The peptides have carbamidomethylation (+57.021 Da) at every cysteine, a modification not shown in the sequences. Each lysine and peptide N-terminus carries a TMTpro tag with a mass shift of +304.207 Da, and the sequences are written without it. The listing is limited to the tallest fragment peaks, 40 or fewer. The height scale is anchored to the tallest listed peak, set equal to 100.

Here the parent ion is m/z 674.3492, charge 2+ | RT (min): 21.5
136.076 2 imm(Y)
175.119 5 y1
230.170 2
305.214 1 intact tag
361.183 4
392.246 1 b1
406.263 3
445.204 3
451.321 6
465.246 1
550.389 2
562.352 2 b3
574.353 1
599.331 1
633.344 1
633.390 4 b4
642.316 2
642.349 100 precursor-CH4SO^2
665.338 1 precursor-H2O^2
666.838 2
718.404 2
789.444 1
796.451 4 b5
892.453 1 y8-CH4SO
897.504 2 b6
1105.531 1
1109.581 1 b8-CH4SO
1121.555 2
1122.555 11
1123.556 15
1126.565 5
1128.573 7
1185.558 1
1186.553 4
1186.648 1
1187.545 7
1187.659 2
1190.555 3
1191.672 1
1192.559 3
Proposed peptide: SGLAYTM(+15.99)ER
Chance of being right: 85%
Close rivals: something unlisted (15%)
Elemental formula: C51[13C]7H95N13[15N]2O19S; Intensity explained: 58%; Source protein: Glutamate dehydrogenase 1, mitochondrial (Glud1, P26443); Location: 508-516; Species: Mus musculus

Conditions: In terms of species, the sample is from Mus musculus. Experimental condition: extract: streptavidin-enriched biotinylated proteins; fraction: fraction 5. The proteins were cleaved with trypsin. Spectra were acquired by HCD fragmentation.